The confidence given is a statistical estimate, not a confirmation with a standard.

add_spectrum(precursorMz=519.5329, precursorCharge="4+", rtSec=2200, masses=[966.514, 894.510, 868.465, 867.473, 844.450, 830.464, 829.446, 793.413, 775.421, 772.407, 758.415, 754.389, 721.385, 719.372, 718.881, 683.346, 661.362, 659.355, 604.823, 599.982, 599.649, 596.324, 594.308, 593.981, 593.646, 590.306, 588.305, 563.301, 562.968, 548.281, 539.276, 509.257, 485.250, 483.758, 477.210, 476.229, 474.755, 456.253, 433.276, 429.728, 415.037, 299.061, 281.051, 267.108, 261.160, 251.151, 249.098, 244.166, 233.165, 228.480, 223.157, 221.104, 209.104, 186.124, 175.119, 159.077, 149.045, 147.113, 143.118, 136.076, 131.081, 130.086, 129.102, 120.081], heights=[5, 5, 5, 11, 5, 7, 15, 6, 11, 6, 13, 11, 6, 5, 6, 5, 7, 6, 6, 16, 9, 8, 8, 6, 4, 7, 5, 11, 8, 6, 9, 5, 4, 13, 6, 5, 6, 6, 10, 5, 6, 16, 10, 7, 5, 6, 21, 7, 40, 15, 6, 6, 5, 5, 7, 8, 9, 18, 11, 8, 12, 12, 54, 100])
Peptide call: FIQHLDLIEHASTHTGKK
Match confidence: 99%
Other candidates: nothing close
Molecular formula: C93H147N27O27
Precursor error: +3.1 ppm
Intensity explained: 65%
Cleavages seen: 12 of 17
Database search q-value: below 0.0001
Protein's organism: Homo sapiens
Neutral mass: 2074.102 Da
Stretches of unproven order: F1-I2, S12-H14, T15-K17
Explained peaks:
m/z 120.08: immonium F
m/z 129.10: y(1)-H2O
m/z 130.09: y(1)-NH3
m/z 131.08: int(AS-CO)
m/z 147.11: y(1)
m/z 159.08: int(AS)
m/z 186.12: int(GK)
m/z 209.10: int(HA)
m/z 223.16: int(HL-CO)
m/z 233.17: a(2)
m/z 249.10: int(EH-H2O)
m/z 251.15: int(HL)
m/z 261.16: b(2)
m/z 267.11: int(EH)
m/z 433.28: y(4)
m/z 474.76: y(9)-H2O^2
m/z 483.76: y(9)^2
m/z 539.28: y(10)-H2O^2
m/z 548.28: y(10)^2
m/z 562.97: y(15)^3
m/z 563.30: y(15)^3 isotope
m/z 604.82: y(11)^2
m/z 659.36: b(11)^2
m/z 661.36: y(12)^2
m/z 718.88: y(13)^2
m/z 754.39: b(6)
m/z 758.42: y(7)
m/z 775.42: y(14)^2
m/z 829.45: y(8)
m/z 867.47: b(7)
m/z 966.51: y(9)

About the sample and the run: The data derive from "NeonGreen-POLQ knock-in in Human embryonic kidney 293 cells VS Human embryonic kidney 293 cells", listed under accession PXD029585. The analysed material came from Homo sapiens. The sample: strain: HEK-293T; material: nuclear extract; extract: mNeonGreen-Trap immunoprecipitation. The peptides come from proteins digested with trypsin. Instrument: Orbitrap Exploris 480 (fragmentation by HCD).